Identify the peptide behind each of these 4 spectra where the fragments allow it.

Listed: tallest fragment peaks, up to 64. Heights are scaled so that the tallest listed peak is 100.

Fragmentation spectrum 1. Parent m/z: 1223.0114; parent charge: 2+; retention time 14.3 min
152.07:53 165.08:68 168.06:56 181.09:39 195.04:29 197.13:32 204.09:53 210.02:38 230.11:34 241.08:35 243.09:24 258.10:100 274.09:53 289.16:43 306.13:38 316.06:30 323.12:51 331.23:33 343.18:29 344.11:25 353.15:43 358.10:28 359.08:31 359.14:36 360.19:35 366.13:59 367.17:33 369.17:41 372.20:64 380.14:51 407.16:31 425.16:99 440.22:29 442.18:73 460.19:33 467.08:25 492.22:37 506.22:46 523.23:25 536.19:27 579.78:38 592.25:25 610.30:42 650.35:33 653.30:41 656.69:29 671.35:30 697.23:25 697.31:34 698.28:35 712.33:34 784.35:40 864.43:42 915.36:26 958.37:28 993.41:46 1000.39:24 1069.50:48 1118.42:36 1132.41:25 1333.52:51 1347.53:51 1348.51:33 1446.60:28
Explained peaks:
y2: 289.16
y3: 360.19
y4: 523.23
y5: 610.30
y6: 697.31
y7: 784.35
y8: 958.37
y9: 1118.42
y11: 1333.52
y17^2+: 993.41
b2: 258.10
b3: 359.14
b4: 460.19
y3-NH3: 343.18
y4-NH3: 506.22
y5-H2O: 592.25
b2-NH3: 241.08
b4-H2O: 442.18
b6-NH3: 653.30
a2: 230.11
int. NDN: 344.11
int. SSSY: 425.16
Possible peptides:
- QETTPINDNVSQC[Carbamidomethyl]C[Propionamide]SSSYANR (probable)
Explained intensity: 37%
Bond coverage: 12 of 20
From protein: Albumin (ALB, A0A8V0XJ14)
Precursor neutral mass: 2444.008 Da

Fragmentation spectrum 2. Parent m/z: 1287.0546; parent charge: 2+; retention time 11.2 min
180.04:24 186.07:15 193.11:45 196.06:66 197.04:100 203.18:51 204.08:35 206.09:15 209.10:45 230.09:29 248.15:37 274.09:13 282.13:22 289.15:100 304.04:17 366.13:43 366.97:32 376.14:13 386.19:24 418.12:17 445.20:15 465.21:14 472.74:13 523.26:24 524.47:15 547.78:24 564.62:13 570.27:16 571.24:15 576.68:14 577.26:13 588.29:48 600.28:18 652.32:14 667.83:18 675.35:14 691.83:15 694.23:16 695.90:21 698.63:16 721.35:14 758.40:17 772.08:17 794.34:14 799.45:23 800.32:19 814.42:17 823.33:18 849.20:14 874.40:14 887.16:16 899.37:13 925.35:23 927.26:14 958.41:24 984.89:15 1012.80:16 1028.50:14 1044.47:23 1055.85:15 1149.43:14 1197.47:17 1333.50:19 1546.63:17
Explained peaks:
y4: 523.26
y8: 958.41
y11: 1333.50
y13: 1546.63
b3: 386.19
b5: 588.29
y17-NH3^2+: 984.89
b5-H2O: 570.27
b5-NH3: 571.24
Possible peptides:
- KQETTPINDNVSQC[Carbamidomethyl]C[Propionamide]SSSYANR (unlikely)
Precursor neutral mass: 2572.095 Da

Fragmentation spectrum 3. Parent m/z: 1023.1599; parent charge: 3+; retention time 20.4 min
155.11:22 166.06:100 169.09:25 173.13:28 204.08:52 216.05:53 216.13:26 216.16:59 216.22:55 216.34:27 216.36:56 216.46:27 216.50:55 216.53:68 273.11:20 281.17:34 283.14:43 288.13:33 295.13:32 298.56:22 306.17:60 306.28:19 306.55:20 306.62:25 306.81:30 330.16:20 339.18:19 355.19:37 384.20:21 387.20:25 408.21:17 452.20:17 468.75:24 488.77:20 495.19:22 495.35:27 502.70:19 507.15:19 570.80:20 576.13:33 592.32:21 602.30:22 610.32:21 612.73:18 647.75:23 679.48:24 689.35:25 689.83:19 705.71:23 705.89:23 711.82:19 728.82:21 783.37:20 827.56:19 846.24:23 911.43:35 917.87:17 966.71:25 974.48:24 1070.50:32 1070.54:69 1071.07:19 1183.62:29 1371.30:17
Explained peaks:
y6: 689.35
y10: 1070.54
y11: 1183.62
y11^2+: 592.32
b7: 783.37
b8: 911.43
b13^2+: 728.82
y20-NH3^2+: 1070.50
Possible peptides:
- AHSSLLC[Propionamide]QEASEEVSLELPANVLEGSQR (unlikely)
Precursor neutral mass: 3066.458 Da

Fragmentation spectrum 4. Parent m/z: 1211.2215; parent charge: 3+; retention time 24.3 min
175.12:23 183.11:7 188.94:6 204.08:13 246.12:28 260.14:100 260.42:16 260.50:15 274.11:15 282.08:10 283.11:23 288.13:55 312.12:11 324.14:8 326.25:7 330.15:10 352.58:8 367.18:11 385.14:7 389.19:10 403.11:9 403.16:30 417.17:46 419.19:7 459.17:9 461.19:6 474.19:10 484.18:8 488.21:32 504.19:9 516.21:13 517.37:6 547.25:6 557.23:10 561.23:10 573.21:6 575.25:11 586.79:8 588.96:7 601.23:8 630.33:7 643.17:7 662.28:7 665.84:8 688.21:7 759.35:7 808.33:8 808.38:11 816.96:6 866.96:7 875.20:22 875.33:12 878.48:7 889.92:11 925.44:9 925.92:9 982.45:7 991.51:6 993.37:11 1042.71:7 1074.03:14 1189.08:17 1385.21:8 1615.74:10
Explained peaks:
y1: 175.12
y5: 630.33
y6: 759.35
y10^2+: 586.79
y14: 1615.74
y14^2+: 808.38
y15^2+: 889.92
y16^2+: 925.44
y19^2+: 1074.03
y21^2+: 1189.08
b2: 274.11
b3: 403.16
b4: 474.19
b5: 561.23
b3-H2O: 385.14
a2: 246.12
Possible peptides:
- C[Carbamidomethyl]LEASSTDDLYTEALLAYVC[Propionamide]GLAGREEQQQAR (unlikely)
Precursor neutral mass: 3630.643 Da

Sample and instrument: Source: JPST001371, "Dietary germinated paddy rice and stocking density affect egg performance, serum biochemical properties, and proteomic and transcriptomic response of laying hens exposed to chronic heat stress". This sample is of Gallus gallus origin. Proteins were proteolysed with trypsin.